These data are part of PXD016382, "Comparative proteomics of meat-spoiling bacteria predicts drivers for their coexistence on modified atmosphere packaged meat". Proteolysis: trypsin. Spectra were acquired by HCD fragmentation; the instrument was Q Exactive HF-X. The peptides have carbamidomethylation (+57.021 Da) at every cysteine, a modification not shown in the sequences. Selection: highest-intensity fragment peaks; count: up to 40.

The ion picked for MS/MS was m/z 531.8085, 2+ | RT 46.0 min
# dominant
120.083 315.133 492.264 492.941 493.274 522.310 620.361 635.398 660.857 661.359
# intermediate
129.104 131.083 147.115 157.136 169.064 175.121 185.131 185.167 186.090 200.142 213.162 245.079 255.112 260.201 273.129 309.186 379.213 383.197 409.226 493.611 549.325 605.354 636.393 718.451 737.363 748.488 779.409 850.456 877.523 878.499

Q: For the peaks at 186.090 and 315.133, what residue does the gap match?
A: The gap equals 129.043 and corresponds to glutamate (E), which has a residue mass of 129.043.

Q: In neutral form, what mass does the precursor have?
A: Applying (m/z − 1.00728) × 2 yields 1061.602 Da.

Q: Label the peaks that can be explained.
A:
* 175.121 = y1 +R
* 409.226 = y3 +AY
* 522.310 = y4 +L
* 635.398 = y5 +L
* 748.488 = y6 +I
* 877.523 = y7 +E
* 186.090 = b2 +AN
* 315.133 = b3 +E
* 169.064 = b2-17

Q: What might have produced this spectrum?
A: ANEILLAYR
P(correct): 99%
Alternatives: none in contention

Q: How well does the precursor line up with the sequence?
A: Theoretical m/z 531.8007; mass error +14.6 ppm.

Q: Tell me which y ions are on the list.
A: y1, y3, y4, y5, y6 and y7.

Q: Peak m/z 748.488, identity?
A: m/z 748.488 is y6: the last 6 residues (ILLAYR), charge 1+.

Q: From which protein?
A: Penicillin-binding protein (MX635_13215, A0AAW8REA8, Carnobacterium divergens), residues 280 to 288; it is shared, with other genes numbering 1.